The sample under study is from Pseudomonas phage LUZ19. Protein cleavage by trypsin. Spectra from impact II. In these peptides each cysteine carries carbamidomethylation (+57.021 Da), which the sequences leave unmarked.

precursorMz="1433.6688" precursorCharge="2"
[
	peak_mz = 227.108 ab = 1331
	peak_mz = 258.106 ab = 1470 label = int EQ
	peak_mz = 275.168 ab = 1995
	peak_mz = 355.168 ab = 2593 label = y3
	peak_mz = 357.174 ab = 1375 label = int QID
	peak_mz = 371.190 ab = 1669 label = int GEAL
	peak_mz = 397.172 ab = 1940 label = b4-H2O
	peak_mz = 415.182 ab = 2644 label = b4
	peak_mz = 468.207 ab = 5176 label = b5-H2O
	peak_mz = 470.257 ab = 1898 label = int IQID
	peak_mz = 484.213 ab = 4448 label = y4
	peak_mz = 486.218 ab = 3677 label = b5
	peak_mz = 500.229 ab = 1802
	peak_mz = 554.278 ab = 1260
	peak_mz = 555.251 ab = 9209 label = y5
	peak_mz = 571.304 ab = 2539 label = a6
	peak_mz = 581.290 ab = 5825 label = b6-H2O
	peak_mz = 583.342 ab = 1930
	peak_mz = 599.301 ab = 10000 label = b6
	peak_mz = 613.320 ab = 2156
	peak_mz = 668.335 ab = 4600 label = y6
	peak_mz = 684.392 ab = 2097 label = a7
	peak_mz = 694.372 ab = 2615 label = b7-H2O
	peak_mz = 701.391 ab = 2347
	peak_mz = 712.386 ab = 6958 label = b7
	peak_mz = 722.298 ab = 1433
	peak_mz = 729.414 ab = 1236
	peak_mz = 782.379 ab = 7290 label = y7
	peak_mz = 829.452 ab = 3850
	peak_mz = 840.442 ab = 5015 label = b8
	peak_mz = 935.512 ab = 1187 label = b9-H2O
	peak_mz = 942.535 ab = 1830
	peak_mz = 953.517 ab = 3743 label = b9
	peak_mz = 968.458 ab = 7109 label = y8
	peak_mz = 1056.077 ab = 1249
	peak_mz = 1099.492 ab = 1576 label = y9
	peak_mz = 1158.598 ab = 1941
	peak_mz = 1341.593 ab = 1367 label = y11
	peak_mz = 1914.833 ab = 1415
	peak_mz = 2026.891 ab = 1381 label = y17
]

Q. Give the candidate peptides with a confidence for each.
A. EVGEALIQIDDNLDNQMWNLAEQAH
P(correct): 99%
Alternatives: none close

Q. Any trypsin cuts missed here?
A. No site was missed.